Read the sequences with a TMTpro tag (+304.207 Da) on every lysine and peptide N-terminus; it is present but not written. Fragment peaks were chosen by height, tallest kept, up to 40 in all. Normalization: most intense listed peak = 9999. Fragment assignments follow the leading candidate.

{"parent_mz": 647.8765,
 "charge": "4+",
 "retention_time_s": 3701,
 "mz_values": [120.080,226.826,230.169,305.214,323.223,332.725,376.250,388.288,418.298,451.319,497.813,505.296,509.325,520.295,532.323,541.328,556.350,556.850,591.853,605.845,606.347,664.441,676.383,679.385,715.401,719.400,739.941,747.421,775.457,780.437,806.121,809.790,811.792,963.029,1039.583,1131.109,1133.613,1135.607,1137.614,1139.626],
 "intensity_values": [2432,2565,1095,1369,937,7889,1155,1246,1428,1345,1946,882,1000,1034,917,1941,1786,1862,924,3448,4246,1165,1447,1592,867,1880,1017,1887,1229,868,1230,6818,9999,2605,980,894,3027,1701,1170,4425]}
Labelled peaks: y3++ 332.725; b12++ 963.029; b4+ 747.421; b3+ 676.383; b1+ 418.298; tag ion 305.214; y1+ 451.319; b9++ 775.457; y3+ 664.441; y6++ 520.295; b8++ 739.941; y6+ 1039.583
Best candidate: IEEALGEKAPYN[+0.9840]GRK
Assignment confidence: 0.98
Modified residues: deamidation on N12; Share of listed intensity explained: 27%; Backbone bonds with an ion: 7 of 14; Precursor neutral mass: 2587.477 Da; Stretches of unproven order: L5-K8, P10-N12, G13-R14

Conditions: The protease used was trypsin. Recorded on Orbitrap Fusion Lumos.